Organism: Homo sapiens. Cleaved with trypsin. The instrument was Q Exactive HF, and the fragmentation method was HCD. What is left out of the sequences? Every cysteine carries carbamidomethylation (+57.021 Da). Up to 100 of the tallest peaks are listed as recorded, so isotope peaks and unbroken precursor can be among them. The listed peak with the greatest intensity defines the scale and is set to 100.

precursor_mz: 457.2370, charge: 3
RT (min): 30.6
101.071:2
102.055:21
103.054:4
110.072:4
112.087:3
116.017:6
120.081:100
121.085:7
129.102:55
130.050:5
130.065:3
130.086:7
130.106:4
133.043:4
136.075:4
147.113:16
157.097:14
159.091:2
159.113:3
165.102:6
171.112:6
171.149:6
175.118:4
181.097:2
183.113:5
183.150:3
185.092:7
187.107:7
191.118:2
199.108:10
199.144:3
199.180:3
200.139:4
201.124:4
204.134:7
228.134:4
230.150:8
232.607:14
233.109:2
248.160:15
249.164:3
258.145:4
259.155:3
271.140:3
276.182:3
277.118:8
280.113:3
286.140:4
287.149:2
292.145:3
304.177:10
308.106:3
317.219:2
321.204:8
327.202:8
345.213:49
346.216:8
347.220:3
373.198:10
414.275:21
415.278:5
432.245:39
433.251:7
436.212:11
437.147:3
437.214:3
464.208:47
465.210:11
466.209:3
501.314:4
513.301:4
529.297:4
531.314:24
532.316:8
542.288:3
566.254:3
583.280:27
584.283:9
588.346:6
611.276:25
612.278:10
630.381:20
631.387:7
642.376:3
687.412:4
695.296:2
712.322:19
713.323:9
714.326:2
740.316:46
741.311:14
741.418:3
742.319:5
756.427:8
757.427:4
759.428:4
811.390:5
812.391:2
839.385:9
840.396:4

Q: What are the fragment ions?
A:
147.11 y1
248.16 y2
345.21 y3
432.25 y4
531.31 y5
630.38 y6
759.43 y7
304.18 b2
464.21 b3
232.61 b3²⁺
611.28 b4
740.32 b5
839.39 b6
129.10 y1-H2O
130.09 y1-NH3
230.15 y2-H2O
327.20 y3-H2O
513.30 y5-H2O
741.42 y7-H2O
287.15 b2-NH3
276.18 a2
436.21 a3
583.28 a4
712.32 a5
811.39 a6
157.10 internal-SP-CO
159.11 internal-VS-CO
171.11 internal-PT-CO
171.15 internal-VV-CO
181.10 internal-PT-H2O
185.09 internal-SP
187.11 internal-VS
199.11 internal-PT
199.14 internal-VV
277.12 internal-FE
280.11 internal-FC-CO
286.14 internal-SPT
308.11 internal-FC
437.15 internal-CFE
102.06 immonium E
112.09 immonium R-NH3
120.08 immonium F
133.04 immonium C(cam)
121.09 immonium F M+1
233.11 b3²⁺ M+1
249.16 y2 M+1
346.22 y3 M+1
347.22 y3 M+2
433.25 y4 M+1
437.21 a3 M+1
465.21 b3 M+1
466.21 b3 M+2
532.32 y5 M+1
584.28 a4 M+1
612.28 b4 M+1
631.39 y6 M+1
713.32 a5 M+1
714.33 a5 M+2
812.39 a6 M+1
840.40 b6 M+1

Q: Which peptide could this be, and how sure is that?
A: RFCFEVVSPTK
Match confidence: 99%

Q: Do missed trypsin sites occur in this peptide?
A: Count: 1. Location: after R1.

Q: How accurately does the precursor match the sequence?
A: The theoretical value, m/z 457.2359, yields a relative error of +2.3 ppm.

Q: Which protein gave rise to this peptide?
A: Arf-GAP with coiled-coil, ANK repeat and PH domain-containing protein 2 (ACAP2, Q15057), residues 327 to 337.